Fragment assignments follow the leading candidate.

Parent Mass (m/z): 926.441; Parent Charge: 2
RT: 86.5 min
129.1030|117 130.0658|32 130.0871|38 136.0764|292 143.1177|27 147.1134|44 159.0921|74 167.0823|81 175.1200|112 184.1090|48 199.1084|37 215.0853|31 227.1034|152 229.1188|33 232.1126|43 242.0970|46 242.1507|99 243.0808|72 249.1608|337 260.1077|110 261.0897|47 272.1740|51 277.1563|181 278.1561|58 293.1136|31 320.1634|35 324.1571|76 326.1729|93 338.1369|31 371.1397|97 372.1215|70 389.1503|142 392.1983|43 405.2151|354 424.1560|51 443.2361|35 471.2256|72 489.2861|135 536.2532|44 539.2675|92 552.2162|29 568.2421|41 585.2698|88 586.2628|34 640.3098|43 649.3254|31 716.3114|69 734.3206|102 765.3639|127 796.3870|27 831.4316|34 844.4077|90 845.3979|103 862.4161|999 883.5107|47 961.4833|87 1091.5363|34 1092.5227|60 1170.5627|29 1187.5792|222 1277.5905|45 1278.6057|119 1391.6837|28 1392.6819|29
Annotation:
129.10  y1-H2O
130.09  y1-NH3
136.08  imm Y
147.11  y1
199.11  internal EP-CO
227.10  internal EP
229.12  internal EV
232.11  internal QM-CO
242.15  internal IQ
243.08  internal ME-H2O
249.16  a2
260.11  internal QM
261.09  internal ME
277.16  b2
278.16  y2
324.16  internal PPE
326.17  internal PEV
371.14  internal QME-H2O
389.15  internal QME
392.20  y3
405.22  b3
471.23  internal PPEF
536.25  b4
539.27  y4
585.27  internal PPEFN
649.33  internal PEVPPE
716.31  internal PPEFNM
765.36  y6
844.41  y7-H2O
845.40  y7-NH3
862.42  y7
961.48  y8
1170.56  y10-NH3
1187.58  y10
Peptide call: YIQMEPEVPPEFNMK
Reliability: 0.99
Formula: C84H126N18O25S2 | Matched intensity: 74% | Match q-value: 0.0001 | Protein's organism: Kuenenia stuttgartiensis | Observed mass: 1850.867 Da

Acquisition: Organisms in this study: Candidatus Kuenenia stuttgartensis and Candidatus Brocadia sapporoensis. Conditions of this sample: material: enrichment culture biomass. The sample was digested using trypsin. Spectra were recorded on Q Exactive using HCD fragmentation.